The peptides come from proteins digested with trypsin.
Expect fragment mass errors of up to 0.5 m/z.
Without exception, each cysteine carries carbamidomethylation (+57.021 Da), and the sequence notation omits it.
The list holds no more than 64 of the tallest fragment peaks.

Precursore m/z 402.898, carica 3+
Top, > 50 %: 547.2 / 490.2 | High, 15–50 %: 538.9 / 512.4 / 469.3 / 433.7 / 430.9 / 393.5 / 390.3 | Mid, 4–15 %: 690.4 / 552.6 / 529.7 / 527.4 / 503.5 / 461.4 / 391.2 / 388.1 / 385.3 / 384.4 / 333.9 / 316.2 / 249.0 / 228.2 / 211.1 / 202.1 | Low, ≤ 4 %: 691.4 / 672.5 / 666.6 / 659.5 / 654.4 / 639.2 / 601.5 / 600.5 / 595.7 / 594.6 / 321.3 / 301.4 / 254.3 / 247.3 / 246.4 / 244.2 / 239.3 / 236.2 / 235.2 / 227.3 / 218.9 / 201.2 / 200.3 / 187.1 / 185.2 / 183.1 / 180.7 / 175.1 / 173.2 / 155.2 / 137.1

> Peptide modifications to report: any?
Reportable modification: yes; a heavy SILAC label on K9 and a heavy SILAC label on R10.

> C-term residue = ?
Arginine (R)

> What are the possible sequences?
* LNLSLTEDK(+8.01)R(+10.01) 99%

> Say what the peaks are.
490.2 is y8++; 547.2 is y9++; 390.3 is y6++; 433.7 is y7++; 228.2 is b2; 333.9 is y5++; 211.1 is b2-NH3; 321.3 is y2

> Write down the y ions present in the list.
y2, y5, y6, y7, y8 and y9.

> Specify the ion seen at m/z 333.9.
mz=333.9; ion=y5++; description=the last 5 residues (TEDKR), charge 2+